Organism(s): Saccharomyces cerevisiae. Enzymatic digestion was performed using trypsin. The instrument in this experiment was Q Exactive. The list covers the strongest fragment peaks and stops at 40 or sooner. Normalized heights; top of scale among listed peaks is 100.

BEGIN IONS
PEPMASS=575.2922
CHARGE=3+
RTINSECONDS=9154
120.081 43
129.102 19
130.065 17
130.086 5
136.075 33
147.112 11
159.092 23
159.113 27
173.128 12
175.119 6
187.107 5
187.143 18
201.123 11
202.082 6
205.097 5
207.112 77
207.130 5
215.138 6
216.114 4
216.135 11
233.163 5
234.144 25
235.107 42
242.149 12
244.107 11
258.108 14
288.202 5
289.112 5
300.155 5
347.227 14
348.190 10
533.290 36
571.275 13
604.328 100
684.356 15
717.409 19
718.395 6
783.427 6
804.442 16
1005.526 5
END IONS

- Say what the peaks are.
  {"imm F": 120.081, "y1-H2O": 129.102, "y1-NH3": 130.086, "y1": 147.112, "imm W": 159.092, "SL-CO internal": 173.128, "SL internal": 201.123, "SN internal": 202.082, "a2": 207.112, "GW-CO internal": 216.114, "y2-H2O": 216.135, "y2": 234.144, "b2": 235.107, "LQ internal": 242.149, "GW internal": 244.107, "AGE internal": 258.108, "SNS internal": 289.112, "GEL internal": 300.155, "y3": 347.227, "b3": 348.190, "y5": 533.290, "y6": 604.328, "y7": 717.409, "y8": 804.442, "y10": 1005.526}

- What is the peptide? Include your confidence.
  SFLQGWSNSLAGELSK
Posterior probability: 0.99

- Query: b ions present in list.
  b2 and b3.

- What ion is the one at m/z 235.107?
  m/z 235.107 represents b2, namely the first 2 residues (SF), charge 1+.

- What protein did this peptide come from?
  Very-long-chain 3-oxoacyl-CoA reductase (IFA38, P38286), residues 228 to 243.